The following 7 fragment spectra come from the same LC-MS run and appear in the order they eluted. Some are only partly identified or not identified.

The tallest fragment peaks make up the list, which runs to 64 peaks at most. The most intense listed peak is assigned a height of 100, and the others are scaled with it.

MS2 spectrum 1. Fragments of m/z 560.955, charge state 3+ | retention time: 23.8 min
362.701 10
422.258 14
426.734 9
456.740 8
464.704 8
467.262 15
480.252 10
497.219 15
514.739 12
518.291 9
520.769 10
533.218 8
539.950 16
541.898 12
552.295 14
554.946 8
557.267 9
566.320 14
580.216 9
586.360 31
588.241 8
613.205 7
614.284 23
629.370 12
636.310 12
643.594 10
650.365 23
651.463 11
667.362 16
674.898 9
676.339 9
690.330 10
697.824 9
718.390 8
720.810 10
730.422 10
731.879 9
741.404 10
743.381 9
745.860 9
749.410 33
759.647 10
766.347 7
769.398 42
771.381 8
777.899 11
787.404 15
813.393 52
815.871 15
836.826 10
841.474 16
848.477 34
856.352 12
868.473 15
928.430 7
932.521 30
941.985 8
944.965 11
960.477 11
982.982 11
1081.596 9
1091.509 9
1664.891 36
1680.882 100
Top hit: QRVQEQVM[Dioxidation]M[Oxidation]TVKR
Conf.: 0.40
What each peak is:
y7++ 456.74
y8++ 520.77
precursor-H2O+++ 554.95
y5 650.37
y11-NH3++ 690.33
a6 741.40
b6 769.40
y6 813.39
b7 868.47

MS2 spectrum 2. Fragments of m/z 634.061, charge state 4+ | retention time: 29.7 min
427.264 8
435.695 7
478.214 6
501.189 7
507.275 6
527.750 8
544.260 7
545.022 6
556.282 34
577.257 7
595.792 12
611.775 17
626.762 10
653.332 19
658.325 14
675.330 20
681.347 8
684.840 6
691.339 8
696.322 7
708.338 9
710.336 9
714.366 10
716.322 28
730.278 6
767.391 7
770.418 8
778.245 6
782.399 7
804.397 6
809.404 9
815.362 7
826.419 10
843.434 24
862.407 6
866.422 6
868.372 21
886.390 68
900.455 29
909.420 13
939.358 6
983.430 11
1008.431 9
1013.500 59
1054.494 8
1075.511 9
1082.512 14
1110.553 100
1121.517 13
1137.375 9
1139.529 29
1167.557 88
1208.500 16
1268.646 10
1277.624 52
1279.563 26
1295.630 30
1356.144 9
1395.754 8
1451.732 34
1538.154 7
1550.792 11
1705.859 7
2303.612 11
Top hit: GDTGAKGEP[Oxidation]GPVGVQGPP[Oxidation]GPAGEEGKR
Conf.: 0.40
What each peak is:
y6-NH3 658.33
b8 716.32
y16-NH3++ 767.39
y8 843.43
b10-H2O 868.37
b10 886.39
y9 900.46
b11 983.43
y10 1013.50
b12 1082.51
y11 1110.55
b13-H2O 1121.52
b13 1139.53
y12 1167.56
y13-H2O 1277.62
y13 1295.63
y15 1451.73
y16 1550.79

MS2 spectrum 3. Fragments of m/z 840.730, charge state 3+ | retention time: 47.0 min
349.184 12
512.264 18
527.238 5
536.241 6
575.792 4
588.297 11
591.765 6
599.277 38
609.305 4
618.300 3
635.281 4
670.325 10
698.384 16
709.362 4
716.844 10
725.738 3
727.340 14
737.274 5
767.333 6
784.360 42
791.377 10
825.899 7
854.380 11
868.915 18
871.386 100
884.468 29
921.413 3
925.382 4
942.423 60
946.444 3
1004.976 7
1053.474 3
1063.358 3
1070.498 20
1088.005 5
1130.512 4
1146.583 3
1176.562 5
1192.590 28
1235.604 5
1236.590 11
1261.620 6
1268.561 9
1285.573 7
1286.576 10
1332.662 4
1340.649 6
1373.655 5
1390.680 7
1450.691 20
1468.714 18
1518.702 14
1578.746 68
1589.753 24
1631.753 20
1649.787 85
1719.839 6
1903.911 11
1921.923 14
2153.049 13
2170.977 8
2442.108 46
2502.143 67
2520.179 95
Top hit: unassigned

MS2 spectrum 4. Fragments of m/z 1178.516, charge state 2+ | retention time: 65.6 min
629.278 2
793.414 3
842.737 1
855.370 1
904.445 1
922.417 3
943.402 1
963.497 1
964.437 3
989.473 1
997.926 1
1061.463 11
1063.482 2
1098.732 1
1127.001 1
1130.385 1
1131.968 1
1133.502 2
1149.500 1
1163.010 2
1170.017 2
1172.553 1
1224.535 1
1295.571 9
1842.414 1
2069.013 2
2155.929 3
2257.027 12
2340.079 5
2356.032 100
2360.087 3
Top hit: EAEGELPESGGPAAPPDAELS[Phospho]PR
Conf.: 0.50
What each peak is:
b6 629.28
b8 855.37
y9 1061.46
b13 1224.54
b14 1295.57
y21 2155.93
precursor 2356.03

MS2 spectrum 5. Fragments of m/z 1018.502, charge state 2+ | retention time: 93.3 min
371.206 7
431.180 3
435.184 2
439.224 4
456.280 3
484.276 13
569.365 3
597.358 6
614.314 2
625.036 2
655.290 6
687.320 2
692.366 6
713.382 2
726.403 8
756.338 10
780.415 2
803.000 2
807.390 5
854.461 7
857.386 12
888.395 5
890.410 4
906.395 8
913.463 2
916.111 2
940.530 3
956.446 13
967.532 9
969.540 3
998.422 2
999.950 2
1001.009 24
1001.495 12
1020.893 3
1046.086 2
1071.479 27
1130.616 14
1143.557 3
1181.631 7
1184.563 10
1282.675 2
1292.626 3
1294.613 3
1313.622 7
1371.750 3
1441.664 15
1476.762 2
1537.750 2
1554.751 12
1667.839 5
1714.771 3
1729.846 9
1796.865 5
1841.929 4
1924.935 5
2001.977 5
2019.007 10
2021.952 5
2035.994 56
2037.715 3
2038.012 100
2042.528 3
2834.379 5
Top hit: AGGSASAM[Dioxidation]LQPLLDNQVGFK
Conf.: 0.40
What each peak is:
b6 431.18
y6 692.37
y7 807.39
b10-H2O 888.40
b10 906.40
y10 1130.62
y12 1371.75
b15-NH3 1441.66
precursor 2035.99

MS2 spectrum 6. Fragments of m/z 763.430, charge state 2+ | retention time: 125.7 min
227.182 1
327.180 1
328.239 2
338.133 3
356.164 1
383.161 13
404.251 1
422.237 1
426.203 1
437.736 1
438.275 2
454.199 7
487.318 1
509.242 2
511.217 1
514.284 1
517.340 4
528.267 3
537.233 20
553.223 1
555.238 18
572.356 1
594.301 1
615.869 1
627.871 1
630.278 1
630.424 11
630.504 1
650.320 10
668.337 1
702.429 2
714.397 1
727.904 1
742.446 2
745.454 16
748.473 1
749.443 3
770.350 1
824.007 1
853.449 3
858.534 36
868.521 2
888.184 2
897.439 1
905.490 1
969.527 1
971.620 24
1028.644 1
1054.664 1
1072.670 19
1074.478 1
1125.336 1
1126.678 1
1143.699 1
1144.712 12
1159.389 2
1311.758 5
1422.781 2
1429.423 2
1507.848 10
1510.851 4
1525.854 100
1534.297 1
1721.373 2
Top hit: GVDE[Dehydrated]ATIIDILTKR
Conf.: 0.80
Other possibilities: GVD[Dehydrated]EATIIDILTKR [0.05]
Source protein: Annexin A1 (ANXA1, P04083)
What each peak is for the leading candidate:
b4 383.16
b5 454.20
y4 517.34
b6-H2O 537.23
b6 555.24
y10++ 572.36
y11++ 627.87
y5 630.42
b7-H2O 650.32
y6 745.45
y7 858.53
y8 971.62
y9-H2O 1054.66
y9 1072.67
y10-NH3 1126.68
y10 1143.70
precursor 1525.85

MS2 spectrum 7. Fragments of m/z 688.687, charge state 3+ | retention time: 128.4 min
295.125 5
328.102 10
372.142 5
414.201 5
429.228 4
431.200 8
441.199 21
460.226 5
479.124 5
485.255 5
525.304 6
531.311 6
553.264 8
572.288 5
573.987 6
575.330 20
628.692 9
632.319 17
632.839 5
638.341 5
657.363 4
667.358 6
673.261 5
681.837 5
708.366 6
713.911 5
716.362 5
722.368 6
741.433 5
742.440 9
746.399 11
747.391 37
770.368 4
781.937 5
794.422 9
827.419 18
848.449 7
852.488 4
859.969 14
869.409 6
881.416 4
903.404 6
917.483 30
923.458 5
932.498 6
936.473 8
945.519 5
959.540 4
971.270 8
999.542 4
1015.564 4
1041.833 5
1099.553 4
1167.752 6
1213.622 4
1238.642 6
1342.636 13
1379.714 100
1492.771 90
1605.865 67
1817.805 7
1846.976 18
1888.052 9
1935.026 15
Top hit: ETDLLLDDSLVSIFGN[Deamidated]RR
Conf.: 0.60
What each peak is:
y3-NH3 429.23
b4-H2O 441.20
b5 572.29
y10++ 575.33
y11++ 632.84
b6-H2O 667.36
y12-NH3++ 681.84
y6-NH3 746.40
y14-H2O++ 794.42
y15++ 859.97
y16++ 917.48
y8-NH3 932.50
b17-H2O++ 936.47
y12 1379.71
y13 1492.77
y14 1605.87
y17 1935.03

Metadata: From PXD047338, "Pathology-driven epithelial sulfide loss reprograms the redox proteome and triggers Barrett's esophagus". Sample from Homo sapiens. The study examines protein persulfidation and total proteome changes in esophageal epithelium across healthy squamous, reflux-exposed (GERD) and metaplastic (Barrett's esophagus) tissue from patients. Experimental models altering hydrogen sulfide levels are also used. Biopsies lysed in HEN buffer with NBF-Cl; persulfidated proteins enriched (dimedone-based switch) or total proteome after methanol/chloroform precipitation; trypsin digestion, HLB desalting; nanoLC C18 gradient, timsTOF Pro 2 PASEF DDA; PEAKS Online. Enzyme used for proteolysis: trypsin. Analysis was carried out on timsTOF Pro 2.